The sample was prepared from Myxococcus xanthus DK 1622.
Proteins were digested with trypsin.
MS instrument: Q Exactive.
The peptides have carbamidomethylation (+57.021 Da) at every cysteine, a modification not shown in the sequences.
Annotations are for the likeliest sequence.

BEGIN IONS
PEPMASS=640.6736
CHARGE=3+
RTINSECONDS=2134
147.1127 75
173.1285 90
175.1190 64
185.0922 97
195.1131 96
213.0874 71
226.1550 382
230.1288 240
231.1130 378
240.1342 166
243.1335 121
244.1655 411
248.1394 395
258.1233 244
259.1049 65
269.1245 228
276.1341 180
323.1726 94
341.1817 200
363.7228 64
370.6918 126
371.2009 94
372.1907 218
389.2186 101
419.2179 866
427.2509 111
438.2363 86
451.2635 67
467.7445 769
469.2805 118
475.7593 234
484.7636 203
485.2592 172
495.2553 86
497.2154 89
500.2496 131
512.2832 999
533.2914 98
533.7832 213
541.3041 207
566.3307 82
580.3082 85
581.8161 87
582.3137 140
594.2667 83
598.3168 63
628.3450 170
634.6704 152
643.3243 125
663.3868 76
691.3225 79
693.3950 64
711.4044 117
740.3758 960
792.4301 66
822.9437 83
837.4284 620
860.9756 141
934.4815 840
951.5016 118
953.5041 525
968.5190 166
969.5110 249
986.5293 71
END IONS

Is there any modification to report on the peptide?
None.

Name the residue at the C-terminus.
K, lysine.

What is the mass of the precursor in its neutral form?
The m/z less the proton mass (1.00728), all multiplied by 3, is 1918.999 Da.

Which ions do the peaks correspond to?
y5 = 512.2832, y7 = 740.3758, y8^2 = 419.2179, y9 = 934.4815, y9^2 = 467.7445, y8 = 837.4284, y2 = 244.1655, a2 = 248.1394, y2-H2O = 226.1550, b8-NH3 = 969.5110, b2-H2O = 258.1233, PGN internal = 269.1245, b3-NH3 = 372.1907, b9-NH3^2 = 533.7832, b8-H2O^2 = 484.7636, y3-NH3 = 341.1817, b2 = 276.1341, b8-NH3^2 = 485.2592, b5-H2O = 628.3450, b8-H2O = 968.5190, precursor-H2O^3 = 634.6704, b10-NH3^2 = 582.3137, b4-H2O = 500.2496, y7^2 = 370.6918, y6 = 643.3243, LE internal = 243.1335, KPKD internal = 469.2805, b7-H2O^2 = 427.2509, b3 = 389.2186, b9-H2O^2 = 533.2914, DP-CO internal = 185.0922, PP internal = 195.1131, PMPGN internal = 497.2154, b10-H2O^2 = 581.8161, y5-NH3 = 495.2553, PKDP internal = 438.2363, PPMPGN internal = 594.2667, y15^2 = 822.9437, y1 = 147.1127, DP internal = 213.0874, b8 = 986.5293, b2-NH3 = 259.1049

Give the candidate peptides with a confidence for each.
QFLEKPKDPPPMPGNPK
ID confidence: 99%

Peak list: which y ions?
y1, y2, y5, y6, y7, y8, y9 and y15.

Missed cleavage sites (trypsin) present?
The sequence shows 1: after K7.

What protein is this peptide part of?
Glucose-1-phosphate adenylyltransferase (glgC, Q1DC47), residues 173 to 189.

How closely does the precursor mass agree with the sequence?
Computed m/z 640.6731, giving +0.8 ppm error.